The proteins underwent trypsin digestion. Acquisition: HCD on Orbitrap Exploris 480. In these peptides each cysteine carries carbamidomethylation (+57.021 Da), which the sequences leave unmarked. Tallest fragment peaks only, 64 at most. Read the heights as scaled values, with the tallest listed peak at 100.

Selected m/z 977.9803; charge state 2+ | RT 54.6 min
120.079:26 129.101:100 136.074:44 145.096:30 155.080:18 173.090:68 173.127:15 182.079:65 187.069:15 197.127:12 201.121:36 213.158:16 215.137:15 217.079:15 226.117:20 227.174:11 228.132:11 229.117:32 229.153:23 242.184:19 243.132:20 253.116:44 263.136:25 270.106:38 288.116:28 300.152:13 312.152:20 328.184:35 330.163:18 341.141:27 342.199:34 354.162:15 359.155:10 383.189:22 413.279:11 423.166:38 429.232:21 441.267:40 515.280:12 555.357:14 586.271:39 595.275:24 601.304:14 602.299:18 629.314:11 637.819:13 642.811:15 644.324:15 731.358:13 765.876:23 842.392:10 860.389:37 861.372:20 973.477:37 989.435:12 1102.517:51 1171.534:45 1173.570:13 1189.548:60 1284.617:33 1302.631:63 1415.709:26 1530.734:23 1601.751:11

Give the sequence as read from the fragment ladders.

The precursor at m/z 977.9803 with charge 2+ has a neutral mass of 1953.946 Da.

y series, reading in from the C-terminus, initial value water plus a proton (19.018):
y1 182.079: +163.061 = Y
y2 253.116: +71.037 = A
y3 354.162: +101.046 = T
MH+ - last y ion: 1600.79 = unidentified residues

Stepping through the b ions from the N-terminus, beginning from a proton (1.007):
b2 242.184: +241.177 = a gap, perhaps K + L/I
b? 515.280: +273.096 = a gap, perhaps C(+57.02) + L/I, or S + W
b? 644.324: +129.044 = E
b? 731.358: +87.034 = S
b? 860.389: +129.031 = E
b? 973.477: +113.088 = L/I
b? 1102.517: +129.040 = E
b? 1189.548: +87.031 = S
b? 1302.631: +113.083 = L/I
b? 1415.709: +113.078 = L/I
b? 1530.734: +115.025 = D
b? 1601.751: +71.017 = A
The gap from the last b ion to the whole peptide (MH+, less water) is 335.19, which corresponds to unidentified residues

Result: [241.177 Da][273.096 Da]ESELESLLDATAY, incomplete where a mass is shown. L = Leu or Ile.

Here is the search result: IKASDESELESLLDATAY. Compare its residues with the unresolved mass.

- IK: calculated 241.179, observed 241.177
- ASD: calculated 273.096, observed 273.096
Whole peptide: calculated 1953.942 Da, measured 1953.946.

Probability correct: 0.99
Ions assigned: int. AT 173.090; y1 182.079; b12 1302.631; b11 1189.548; b10 1102.517; b11-H2O 1171.534; y2 253.116; immonium Y 136.074; b11-H2O++ 586.271; int. DAT-H2O 270.106; b8 860.389; b9 973.477; int. SL 201.121; int. LLD 342.199; b12-H2O 1284.617; int. LD 229.117; int. AT-CO 145.096; int. DAT 288.116; b13 1415.709; b11++ 595.275; b14 1530.734; b14++ 765.876; int. SLLD 429.232; int. EL 243.132; int. SEL-H2O 312.152; b2 242.184; int. AT-H2O 155.080; int. SEL 330.163; int. ES 217.079; int. DA 187.069; b6 644.324; int. EL-CO 215.137; y3 354.162; b12-H2O++ 642.811; int. SL-CO 173.127; int. LDA 300.152; b7 731.358; b5 515.280; b15 1601.751; int. LL 227.174; b8-H2O 842.392; int. DATA 359.155